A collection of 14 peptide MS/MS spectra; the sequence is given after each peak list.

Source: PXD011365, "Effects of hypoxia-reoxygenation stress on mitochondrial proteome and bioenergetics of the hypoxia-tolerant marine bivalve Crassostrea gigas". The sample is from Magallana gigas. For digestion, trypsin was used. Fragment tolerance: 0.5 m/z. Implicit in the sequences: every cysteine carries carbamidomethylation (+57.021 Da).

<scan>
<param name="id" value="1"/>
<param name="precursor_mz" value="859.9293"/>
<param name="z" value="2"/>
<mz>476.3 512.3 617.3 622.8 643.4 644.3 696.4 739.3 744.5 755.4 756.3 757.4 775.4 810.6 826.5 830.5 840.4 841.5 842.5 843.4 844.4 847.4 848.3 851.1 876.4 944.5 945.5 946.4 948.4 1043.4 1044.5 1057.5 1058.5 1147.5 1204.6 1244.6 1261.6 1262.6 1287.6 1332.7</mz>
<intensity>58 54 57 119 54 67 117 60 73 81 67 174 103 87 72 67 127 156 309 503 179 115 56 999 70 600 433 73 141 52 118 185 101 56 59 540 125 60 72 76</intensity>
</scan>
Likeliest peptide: EKEAGFITPENVEQK
Conf.: very high
Precursor neutral mass: 1717.844 Da | Stretches of unproven order: E1-E3, P9-E10, N11-K15
Fragment matches: 617.3 y5 | 843.4 y7 | 944.5 y8 | 1057.5 y9 | 1204.6 y10 | 1261.6 y11 | 1332.7 y12 | 775.4 b7 | 876.4 b8 | 826.5 y7-NH3 | 644.3 b6-H2O | 757.4 b7-H2O | 1287.6 a12 | 851.1 prec-H2O++ | 844.4 y7 iso1 | 945.5 y8 iso1 | 1058.5 y9 iso1 | 1262.6 y11 iso1

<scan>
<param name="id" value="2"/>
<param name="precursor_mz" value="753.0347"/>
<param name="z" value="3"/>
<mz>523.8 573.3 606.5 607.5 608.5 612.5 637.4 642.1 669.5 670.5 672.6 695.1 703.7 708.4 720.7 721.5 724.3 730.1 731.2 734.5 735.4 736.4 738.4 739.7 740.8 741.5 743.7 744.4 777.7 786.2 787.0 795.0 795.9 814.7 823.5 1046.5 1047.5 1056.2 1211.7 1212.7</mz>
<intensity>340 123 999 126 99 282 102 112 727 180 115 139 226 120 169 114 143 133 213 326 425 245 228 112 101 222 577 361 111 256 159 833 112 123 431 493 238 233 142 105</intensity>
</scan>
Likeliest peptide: RPSGSSSSDNAPAM[Oxidation]NIGPPTAVK
Conf.: high
Precursor neutral mass: 2256.082 Da | Stretches of unproven order: R1-N10, P12-N15, P18-V22
Fragment matches: 612.5 y6 | 669.5 y7 | 1211.7 y12 | 606.5 y12++ | 642.1 y13++ | 1046.5 b11 | 523.8 b11++ | 738.4 b15++ | 795.0 b16++ | 823.5 b17++ | 1056.2 b22++ | 670.5 y7 iso1 | 1047.5 b11 iso1 | 1212.7 y12 iso1

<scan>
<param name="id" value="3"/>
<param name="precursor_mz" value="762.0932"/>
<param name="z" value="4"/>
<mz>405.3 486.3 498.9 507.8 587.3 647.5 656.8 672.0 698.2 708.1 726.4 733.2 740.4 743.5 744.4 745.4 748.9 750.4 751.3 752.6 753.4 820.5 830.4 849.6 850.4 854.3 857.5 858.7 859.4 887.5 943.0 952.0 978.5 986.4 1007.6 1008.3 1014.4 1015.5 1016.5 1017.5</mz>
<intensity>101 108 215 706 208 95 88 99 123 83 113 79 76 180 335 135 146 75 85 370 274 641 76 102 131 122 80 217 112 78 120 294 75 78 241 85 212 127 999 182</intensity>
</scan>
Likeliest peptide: NSGQGDQNQQTDKDTVGEEPSNETPIEK
Conf.: high
Precursor neutral mass: 3044.344 Da | Stretches of unproven order: N1-V16, G17-E18, P20-S21, N22-E23, P25-K28
Fragment matches: 486.3 y4 | 587.3 y5 | 830.4 y7 | 1014.4 y9 | 507.8 y9++ | 858.7 b16++ | 952.0 b18++ | 1016.5 b19++ | 1007.6 b19-H2O++ | 1015.5 y9 iso1

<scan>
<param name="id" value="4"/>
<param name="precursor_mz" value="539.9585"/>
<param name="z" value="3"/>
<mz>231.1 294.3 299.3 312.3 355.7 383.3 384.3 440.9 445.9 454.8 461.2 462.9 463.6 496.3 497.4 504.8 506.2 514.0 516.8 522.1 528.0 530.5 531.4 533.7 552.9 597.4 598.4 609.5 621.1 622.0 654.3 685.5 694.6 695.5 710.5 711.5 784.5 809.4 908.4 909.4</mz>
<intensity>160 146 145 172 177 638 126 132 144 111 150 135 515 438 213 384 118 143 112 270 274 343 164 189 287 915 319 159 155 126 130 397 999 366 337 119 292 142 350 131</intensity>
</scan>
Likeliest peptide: TEFKDSTVLTIAHR
Conf.: very high
Precursor neutral mass: 1616.854 Da | Stretches of unproven order: T1-E2, D5-V8, H13-R14
Fragment matches: 312.3 y2 | 383.3 y3 | 496.3 y4 | 597.4 y5 | 299.3 y5++ | 710.5 y6 | 355.7 y6++ | 621.1 y11++ | 694.6 y12++ | 463.6 y12+++ | 231.1 b2 | 506.2 b4 | 908.4 b8 | 454.8 b8++ | 654.3 b12++ | 445.9 b8-H2O++ | 552.9 b10-H2O++ | 609.5 b11-H2O++ | 809.4 b7 or y7 | 384.3 y3 iso1 | 598.4 y5 iso1 | 711.5 y6 iso1 | 909.4 b8 iso1

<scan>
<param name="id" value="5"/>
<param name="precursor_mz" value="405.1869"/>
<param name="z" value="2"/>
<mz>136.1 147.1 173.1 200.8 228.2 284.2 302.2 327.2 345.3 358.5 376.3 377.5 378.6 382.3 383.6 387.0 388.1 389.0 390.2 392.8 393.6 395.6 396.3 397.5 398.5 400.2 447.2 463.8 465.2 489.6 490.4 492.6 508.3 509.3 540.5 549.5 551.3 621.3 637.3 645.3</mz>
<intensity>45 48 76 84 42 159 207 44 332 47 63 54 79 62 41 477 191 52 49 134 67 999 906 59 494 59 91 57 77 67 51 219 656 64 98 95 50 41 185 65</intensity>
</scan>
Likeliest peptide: DGEYPTK
Conf.: high
Precursor neutral mass: 808.359 Da | Stretches of unproven order: D1-G2, P5-T6
Fragment matches: 147.1 y1 | 345.3 y3 | 508.3 y4 | 637.3 y5 | 173.1 b2 | 302.2 b3 | 465.2 b4 | 327.2 y3-H2O | 490.4 y4-H2O | 284.2 b3-H2O | 447.2 b4-H2O | 645.3 b6-H2O | 396.3 prec-H2O++ | 136.1 immonium Y | 509.3 y4 iso1

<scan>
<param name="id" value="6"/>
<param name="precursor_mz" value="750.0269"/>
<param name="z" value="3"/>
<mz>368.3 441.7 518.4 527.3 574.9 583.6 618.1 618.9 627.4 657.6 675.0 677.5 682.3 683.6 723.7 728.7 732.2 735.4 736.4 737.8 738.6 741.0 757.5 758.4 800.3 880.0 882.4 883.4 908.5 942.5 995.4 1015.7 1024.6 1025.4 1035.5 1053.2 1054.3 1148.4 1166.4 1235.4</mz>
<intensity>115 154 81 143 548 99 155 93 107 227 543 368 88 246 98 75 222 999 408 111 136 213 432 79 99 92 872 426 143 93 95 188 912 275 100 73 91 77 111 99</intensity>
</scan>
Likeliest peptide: TVPTYCAMDLTLFPFDTQK
Conf.: high
Precursor neutral mass: 2247.059 Da | Stretches of unproven order: T1-V2, P3-A7, M8-T11, P14-K19
Fragment matches: 735.4 y6 | 368.3 y6++ | 882.4 y7 | 441.7 y7++ | 995.4 y8 | 728.7 y12++ | 1024.6 y17++ | 627.4 b11++ | 757.5 b13++ | 1235.4 b11-H2O | 675.0 b12-H2O++ | 736.4 y6 iso1 | 883.4 y7 iso1

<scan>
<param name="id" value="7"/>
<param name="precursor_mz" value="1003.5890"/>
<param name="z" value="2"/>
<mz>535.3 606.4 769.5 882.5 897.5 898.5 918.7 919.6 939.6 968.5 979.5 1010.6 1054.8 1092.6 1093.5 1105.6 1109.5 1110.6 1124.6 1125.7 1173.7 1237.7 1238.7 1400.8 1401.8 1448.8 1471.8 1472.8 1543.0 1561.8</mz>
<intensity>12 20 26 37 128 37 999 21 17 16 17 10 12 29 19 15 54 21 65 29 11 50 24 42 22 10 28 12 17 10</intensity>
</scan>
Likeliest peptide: GLPPVAAYLNIPEIIQVAK
Conf.: very high
Precursor neutral mass: 2005.163 Da | Stretches of unproven order: G1-L2, P3-A6, N10-I11, P12-I14, I15-K19
Fragment matches: 897.5 y8 | 1124.6 y10 | 1237.7 y11 | 1400.8 y12 | 1471.8 y13 | 918.7 y17++ | 535.3 b6 | 606.4 b7 | 769.5 b8 | 882.5 b9 | 1109.5 b11 | 1448.8 b14 | 979.5 b10-NH3 | 1092.6 b11-NH3 | 898.5 y8 iso1 | 1093.5 b11-NH3 iso1 | 1110.6 b11 iso1 | 1125.7 y10 iso1 | 1238.7 y11 iso1 | 1401.8 y12 iso1 | 1472.8 y13 iso1

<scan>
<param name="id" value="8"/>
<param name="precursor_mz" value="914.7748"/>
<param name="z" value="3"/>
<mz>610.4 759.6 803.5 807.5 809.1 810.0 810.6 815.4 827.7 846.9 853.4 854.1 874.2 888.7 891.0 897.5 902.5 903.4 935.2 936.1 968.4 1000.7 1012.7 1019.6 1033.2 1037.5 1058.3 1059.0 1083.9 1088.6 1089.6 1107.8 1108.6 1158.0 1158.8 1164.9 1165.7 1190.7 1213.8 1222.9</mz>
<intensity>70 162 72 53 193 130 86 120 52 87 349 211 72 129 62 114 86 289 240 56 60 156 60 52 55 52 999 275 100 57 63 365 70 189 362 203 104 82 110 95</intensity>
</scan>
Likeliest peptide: DALQTVDMYSTPQAFEEALEDLKK
Conf.: high
Precursor neutral mass: 2741.303 Da | Stretches of unproven order: D1-L3, S10-T11, P12-K24
Fragment matches: 759.6 y13++ | 853.4 y15++ | 935.2 y16++ | 1000.7 y17++ | 1058.3 y18++ | 1107.8 y19++ | 1158.0 y20++ | 815.4 y21+++ | 874.2 b8 | 1037.5 b9 | 610.4 b6-H2O | 1019.6 b9-H2O

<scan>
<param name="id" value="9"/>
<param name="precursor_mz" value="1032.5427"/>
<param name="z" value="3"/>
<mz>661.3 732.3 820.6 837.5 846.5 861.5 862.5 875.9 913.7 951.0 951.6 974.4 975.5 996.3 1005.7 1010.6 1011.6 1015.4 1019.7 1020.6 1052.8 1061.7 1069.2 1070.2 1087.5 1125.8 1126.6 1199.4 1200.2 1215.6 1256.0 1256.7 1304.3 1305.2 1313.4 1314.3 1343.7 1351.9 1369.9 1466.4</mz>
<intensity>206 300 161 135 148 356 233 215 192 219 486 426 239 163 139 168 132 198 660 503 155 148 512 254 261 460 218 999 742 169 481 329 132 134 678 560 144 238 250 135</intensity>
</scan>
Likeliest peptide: EDLLDIFIVHSVEEIQQLLEAHETFK
Conf.: high
Precursor neutral mass: 3094.606 Da | Stretches of unproven order: E1-L3, S11-E14, H22-K26
Fragment matches: 661.3 y5 | 732.3 y6 | 861.5 y7 | 974.4 y8 | 1087.5 y9 | 1215.6 y10 | 1343.7 y11 | 951.0 y16++ | 1019.7 y17++ | 1069.2 y18++ | 1125.8 y19++ | 1199.4 y20++ | 1256.0 y21++ | 837.5 y21+++ | 1313.4 y22++ | 875.9 y22+++ | 1369.9 y23++ | 913.7 y23+++ | 846.5 b7 | 820.6 b14++ | 1061.7 b18++ | 1010.6 y17-H2O++ | 1304.3 y22-H2O++ | 1466.4 b25-H2O++ | 862.5 y7 iso1 | 975.5 y8 iso1

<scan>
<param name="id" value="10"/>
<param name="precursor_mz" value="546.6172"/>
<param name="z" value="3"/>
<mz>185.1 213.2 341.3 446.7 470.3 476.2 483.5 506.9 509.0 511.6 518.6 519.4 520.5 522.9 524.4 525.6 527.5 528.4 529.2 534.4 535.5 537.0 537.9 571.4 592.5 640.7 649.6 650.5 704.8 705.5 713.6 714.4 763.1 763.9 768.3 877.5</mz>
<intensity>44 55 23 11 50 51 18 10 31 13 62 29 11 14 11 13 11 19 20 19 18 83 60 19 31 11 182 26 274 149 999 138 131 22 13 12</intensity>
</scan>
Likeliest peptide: IVQNFAEHQPQAQK
Conf.: very high
Precursor neutral mass: 1636.830 Da | Stretches of unproven order: F5-K14
Fragment matches: 592.5 y10++ | 649.6 y11++ | 713.6 y12++ | 476.2 y12+++ | 763.1 y13++ | 509.0 y13+++ | 213.2 b2 | 341.3 b3 | 185.1 a2 | 704.8 y12-H2O++ or y12-NH3++

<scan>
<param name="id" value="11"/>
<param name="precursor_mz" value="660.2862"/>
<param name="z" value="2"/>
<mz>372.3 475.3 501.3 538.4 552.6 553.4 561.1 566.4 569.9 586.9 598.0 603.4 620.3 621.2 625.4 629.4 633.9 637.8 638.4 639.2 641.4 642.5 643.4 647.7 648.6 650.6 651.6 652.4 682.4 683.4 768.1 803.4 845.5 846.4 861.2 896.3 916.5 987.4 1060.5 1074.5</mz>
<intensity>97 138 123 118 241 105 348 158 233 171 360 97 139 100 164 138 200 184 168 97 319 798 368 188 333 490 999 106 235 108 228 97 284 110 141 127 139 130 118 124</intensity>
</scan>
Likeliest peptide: GMASQYGSNNKY
Conf.: very high
Precursor neutral mass: 1318.558 Da | Stretches of unproven order: G1-M2, S4-Q5, N9-K11
Fragment matches: 538.4 y4 | 625.4 y5 | 682.4 y6 | 845.5 y7 | 1060.5 y9 | 566.4 y10++ | 475.3 b5 | 638.4 b6 | 569.9 b11++ | 620.3 b6-H2O | 651.6 prec-H2O++ | 683.4 y6 iso1 | 846.4 y7 iso1

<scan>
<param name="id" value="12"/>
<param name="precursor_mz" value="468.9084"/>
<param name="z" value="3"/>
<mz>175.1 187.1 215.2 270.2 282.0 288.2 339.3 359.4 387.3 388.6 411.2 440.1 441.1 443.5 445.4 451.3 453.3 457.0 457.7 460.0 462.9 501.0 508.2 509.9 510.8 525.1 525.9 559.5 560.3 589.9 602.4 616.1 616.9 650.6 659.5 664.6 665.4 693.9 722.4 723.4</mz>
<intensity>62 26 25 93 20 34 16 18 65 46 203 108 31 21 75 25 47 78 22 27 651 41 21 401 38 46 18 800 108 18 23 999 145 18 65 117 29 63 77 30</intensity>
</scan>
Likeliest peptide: SSLVELVDHYSR
Conf.: very high
Precursor neutral mass: 1403.703 Da | Stretches of unproven order: L6-R12
Fragment matches: 445.4 y7++ | 509.9 y8++ | 559.5 y9++ | 411.2 y10+++ | 440.1 y11+++ | 288.2 b3 | 387.3 b4 | 270.2 b3-H2O | 616.1 y10++ or b11++ | 462.9 prec-H2O+++

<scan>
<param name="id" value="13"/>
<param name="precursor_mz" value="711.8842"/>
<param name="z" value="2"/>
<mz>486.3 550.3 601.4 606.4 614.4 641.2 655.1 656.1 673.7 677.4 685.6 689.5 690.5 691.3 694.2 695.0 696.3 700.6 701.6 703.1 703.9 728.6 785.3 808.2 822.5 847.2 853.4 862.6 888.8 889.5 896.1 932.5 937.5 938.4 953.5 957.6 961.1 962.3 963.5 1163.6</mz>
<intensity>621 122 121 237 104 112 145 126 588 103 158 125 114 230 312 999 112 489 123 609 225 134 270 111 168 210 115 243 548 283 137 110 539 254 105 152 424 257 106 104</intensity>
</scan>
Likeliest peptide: LPIHFVDDPELK
Conf.: very high
Precursor neutral mass: 1421.754 Da | Stretches of unproven order: L1-I3, H4-D7, P9-E10, L11-K12
Fragment matches: 486.3 y4 | 601.4 y5 | 550.3 y9++ | 822.5 b7 | 937.5 b8 | 1163.6 b10 | 689.5 b6-H2O | 703.1 prec-H2O++ | 938.4 b8 iso1

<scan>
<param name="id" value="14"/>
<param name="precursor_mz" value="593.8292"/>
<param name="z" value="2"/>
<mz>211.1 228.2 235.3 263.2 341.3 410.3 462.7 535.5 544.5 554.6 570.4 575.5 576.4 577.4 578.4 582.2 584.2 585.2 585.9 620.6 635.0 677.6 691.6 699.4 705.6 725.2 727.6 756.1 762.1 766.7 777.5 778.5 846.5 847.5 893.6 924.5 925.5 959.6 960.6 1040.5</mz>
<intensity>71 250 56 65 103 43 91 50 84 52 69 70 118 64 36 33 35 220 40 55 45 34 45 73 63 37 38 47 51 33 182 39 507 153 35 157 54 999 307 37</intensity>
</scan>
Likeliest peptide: VQIFEYLFK
Conf.: very high
Precursor neutral mass: 1185.644 Da | Stretches of unproven order: Y6-L7
Fragment matches: 570.4 y4 | 699.4 y5 | 846.5 y6 | 959.6 y7 | 544.5 y8++ | 228.2 b2 | 341.3 b3 | 893.6 b7 | 1040.5 b8 | 211.1 b2-NH3 | 585.2 prec-H2O++ | 847.5 y6 iso1 | 960.6 y7 iso1